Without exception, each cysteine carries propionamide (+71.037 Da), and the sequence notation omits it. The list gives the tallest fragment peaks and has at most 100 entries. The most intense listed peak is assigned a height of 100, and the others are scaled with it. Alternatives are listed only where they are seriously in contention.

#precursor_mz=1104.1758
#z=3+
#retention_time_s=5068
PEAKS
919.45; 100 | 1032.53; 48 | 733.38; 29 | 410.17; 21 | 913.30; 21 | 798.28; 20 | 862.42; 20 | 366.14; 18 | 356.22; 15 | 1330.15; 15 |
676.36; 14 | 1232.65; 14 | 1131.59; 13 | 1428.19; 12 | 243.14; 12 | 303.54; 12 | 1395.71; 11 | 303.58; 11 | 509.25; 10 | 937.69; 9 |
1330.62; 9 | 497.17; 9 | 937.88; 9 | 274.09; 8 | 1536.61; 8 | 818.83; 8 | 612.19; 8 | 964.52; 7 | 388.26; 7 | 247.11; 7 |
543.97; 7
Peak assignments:
388.26 y4
676.36 y7
733.38 y8
862.42 y9
919.45 y10
1032.53 y11
1131.59 y12
1232.65 y13
1395.71 y14
497.17 b4
612.19 b5
798.28 b6
913.30 b7
1536.61 b14-H2O
Putative peptide: AM[Oxidation]DYDWDPEGTGLSVVYYTVLGEGSNSGAIK
Certainty: fairly confident, 90%
Molecular formula: C146H216N34O52S
Calculated monoisotopic mass: 3309.5024 Da
Cleavages seen: 13 of 30
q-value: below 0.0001
Protein: Low-density lipoprotein receptor-related protein 2 (LRP2, F1N6H1)
Position in protein: 4083-4113
Protein's organism: Bos taurus
Neutral mass: 3309.506 Da

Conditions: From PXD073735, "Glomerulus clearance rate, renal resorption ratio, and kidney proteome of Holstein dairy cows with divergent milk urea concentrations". The specimen is from Bos taurus. Recorded for this sample: strain: German Holstein; material: kidney cortex and medulla; medium: total mixed ration, 15% crude protein. The proteins were cleaved with trypsin. Instrument used: Q Exactive HF.